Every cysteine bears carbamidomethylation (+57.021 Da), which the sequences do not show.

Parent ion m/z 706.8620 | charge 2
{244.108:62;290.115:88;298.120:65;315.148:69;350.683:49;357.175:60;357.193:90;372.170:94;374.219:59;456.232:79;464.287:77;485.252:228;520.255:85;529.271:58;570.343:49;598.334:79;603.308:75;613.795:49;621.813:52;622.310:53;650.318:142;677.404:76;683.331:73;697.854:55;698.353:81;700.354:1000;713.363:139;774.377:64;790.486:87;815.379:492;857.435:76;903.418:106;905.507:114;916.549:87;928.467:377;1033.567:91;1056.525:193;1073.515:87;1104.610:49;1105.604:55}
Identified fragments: 244.108 int GW | 315.148 int WQ | 350.683 y6++ | 357.175 int QID | 357.193 b3 | 372.170 int GWQ | 456.232 y4 | 485.252 b4 | 520.255 y9-NH3++ | 570.343 a5 | 598.334 b5 | 603.308 y5 | 621.813 y10++ | 622.310 y10++ 13C | 650.318 y11++ | 683.331 y6-NH3 | 697.854 prec-H2O++ | 698.353 prec-NH3++ | 700.354 y6 | 713.363 b6 | 815.379 y7 | 928.467 y8 | 1056.525 y9
First choice: LGWQIDPFGHSR (weak, 50%); IGWQIDPFGHSR (weak, 50%)
These differ only by I and L, which have the same mass.
Probably co-isolated: GYSAQDLNVGFIK/2 at m/z 706.36, with 464.287 y4 | 677.404 y6 | 790.486 y7 | 905.507 y8 | 1033.567 y9 | 1104.610 y10

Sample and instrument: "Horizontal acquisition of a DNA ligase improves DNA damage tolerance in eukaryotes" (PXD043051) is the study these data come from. Taxonomy: Adineta vaga. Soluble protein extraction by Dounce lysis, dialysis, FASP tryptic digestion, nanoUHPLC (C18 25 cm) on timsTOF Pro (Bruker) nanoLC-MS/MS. Conditions of this sample: material: whole animal soluble protein extract. The digestion used trypsin. The instrument was timsTOF Pro.